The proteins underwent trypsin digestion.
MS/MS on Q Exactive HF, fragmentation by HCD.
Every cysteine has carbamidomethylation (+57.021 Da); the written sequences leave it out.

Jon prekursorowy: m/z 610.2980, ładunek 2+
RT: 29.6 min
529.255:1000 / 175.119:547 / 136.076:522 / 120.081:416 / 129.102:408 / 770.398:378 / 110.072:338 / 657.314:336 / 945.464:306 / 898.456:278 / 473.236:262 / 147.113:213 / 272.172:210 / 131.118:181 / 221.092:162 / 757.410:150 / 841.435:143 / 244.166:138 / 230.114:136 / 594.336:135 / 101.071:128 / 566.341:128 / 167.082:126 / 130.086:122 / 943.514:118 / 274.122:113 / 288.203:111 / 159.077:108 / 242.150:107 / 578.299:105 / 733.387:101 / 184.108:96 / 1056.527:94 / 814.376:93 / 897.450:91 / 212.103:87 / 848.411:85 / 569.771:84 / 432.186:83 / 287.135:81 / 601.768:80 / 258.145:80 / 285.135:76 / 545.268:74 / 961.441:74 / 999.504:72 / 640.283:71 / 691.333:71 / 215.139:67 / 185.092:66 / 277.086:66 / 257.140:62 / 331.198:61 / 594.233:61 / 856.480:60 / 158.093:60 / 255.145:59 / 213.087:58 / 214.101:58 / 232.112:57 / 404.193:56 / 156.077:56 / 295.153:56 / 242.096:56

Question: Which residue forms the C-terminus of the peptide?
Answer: R, arginine.

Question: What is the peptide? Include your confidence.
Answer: YGTGALQPCPR 0.99

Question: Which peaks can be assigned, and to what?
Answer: imm(Q) 101.071, imm(Y) 136.076, y1-NH3 158.093, int(GT) 159.077, y1 175.119, int(TGA-H2O) 212.103, b2 221.092, int(TGA) 230.114, int(LQ) 242.150, y2-NH3 255.145, y2 272.172, int(GTGA) 287.135, b5-H2O 432.186, y4 529.255, b6-H2O 545.268, y5-NH3 640.283, y5 657.314, y6 770.398, y7 841.435, y8 898.456, y9 999.504, y10 1056.527

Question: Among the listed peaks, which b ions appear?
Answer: b2.

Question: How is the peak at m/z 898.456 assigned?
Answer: The peak at m/z 898.456 is y8: the last 8 residues (GALQPCPR), charge 1+.

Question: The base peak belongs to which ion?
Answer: That's y4 at m/z 529.255, in other words the last 4 residues (PCPR), charge 1+.